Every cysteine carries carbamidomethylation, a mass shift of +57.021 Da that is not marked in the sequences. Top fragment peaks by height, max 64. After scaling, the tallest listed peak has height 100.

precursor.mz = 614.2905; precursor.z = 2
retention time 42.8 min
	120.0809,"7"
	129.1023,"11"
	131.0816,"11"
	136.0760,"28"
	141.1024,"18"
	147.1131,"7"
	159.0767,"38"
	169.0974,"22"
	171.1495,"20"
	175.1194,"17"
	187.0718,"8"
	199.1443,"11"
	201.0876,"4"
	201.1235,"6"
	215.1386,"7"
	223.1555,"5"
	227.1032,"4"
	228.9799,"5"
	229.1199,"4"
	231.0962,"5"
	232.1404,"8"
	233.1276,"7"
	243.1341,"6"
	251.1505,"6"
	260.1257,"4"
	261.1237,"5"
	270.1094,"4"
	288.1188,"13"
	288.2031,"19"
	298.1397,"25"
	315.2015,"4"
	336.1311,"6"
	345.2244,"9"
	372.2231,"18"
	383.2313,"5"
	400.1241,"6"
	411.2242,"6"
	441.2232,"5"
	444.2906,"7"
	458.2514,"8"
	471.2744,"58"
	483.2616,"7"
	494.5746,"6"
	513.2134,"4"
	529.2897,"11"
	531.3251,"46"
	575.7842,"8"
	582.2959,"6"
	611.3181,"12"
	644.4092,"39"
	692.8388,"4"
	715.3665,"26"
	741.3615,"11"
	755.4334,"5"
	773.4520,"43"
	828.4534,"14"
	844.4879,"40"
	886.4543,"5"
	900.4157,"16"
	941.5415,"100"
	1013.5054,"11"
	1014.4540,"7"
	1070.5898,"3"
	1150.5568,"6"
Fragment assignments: y1 at 175.1194, y3 at 458.2514, y4 at 529.2897, y5 at 715.3665, y6 at 828.4534, y7 2+ at 483.2616, b4 at 513.2134, y3-NH3 at 441.2232, b3-CH4SO at 336.1311, parent-CH4SO 2+ at 582.2959
Assignment: M[Oxidation]DHLWAPWR
Chance of being right: 90%
Molecular formula: C57H78N16O13S | Mass error: +0.8 ppm | Backbone bonds with an ion: 6 of 8 | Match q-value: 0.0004 | Precursor neutral mass: 1226.566 Da | Residues whose order the peaks leave open: M1-D2, P7-W8
Further peaks fit a co-eluting peptide: TGEPAEISVLGR, charge 2, m/z 614.83; its peaks: b2 at 159.0767, y2 at 232.1404, b3 at 288.1188, y3 at 345.2244, y4 at 444.2906, y5 at 531.3251, y6 at 644.4092, y7 at 773.4520, y8 at 844.4879, y9 at 941.5415, y10 at 1070.5898

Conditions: Sample details: organism: Metallosphaera javensis and Candidatus Micrarchaeota ARM-1; material: whole cells; treatment: co-culture with symbiont ARM-1. Proteolytic enzyme: trypsin. How were the spectra acquired? On Orbitrap Exploris 480, using HCD.